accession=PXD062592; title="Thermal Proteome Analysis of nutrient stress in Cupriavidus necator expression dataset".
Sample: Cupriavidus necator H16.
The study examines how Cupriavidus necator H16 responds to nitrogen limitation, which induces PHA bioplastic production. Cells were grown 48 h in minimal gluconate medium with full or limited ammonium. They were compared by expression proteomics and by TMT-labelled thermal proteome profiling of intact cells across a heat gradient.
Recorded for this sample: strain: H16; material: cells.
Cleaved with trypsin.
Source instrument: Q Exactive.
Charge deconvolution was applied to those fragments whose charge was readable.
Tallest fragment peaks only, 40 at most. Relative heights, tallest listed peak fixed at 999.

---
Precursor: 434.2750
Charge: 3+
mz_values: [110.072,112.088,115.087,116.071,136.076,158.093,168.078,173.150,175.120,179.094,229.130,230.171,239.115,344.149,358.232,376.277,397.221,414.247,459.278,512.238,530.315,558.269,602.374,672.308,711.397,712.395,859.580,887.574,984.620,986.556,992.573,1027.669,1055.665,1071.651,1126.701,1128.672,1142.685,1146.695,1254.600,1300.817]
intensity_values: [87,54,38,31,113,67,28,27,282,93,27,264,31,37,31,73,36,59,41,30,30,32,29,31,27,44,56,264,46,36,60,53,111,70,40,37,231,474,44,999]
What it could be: {"(+229.16)-SAAAK(+229.16)PAAR": 0.99}
Elemental formula: C51[13C]8H103N15[15N]2O15
Theoretical neutral mass: 1299.8029 Da
Error: +0.2 ppm
Share of listed intensity explained: 58%
Backbone bonds with an ion: 6 of 8
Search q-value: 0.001
Protein match: Ribosomal silencing factor RsfS (rsfS, Q0KD63)
Location: 230-238
Taxon: Cupriavidus necator
Precursor neutral mass: 1299.803 Da
Ions assigned:
m/z 112.088: imm. R-NH3
m/z 158.093: y1-NH3
m/z 175.120: y1
m/z 229.130: y2-NH3
m/z 230.171: intact tag
m/z 397.221: y4-NH3
m/z 414.247: y4
m/z 459.278: b3
m/z 530.315: b4
m/z 859.580: a5
m/z 887.574: b5
m/z 984.620: b6
m/z 1027.669: a7
m/z 1055.665: b7
m/z 1126.701: b8
m/z 1300.817: precursor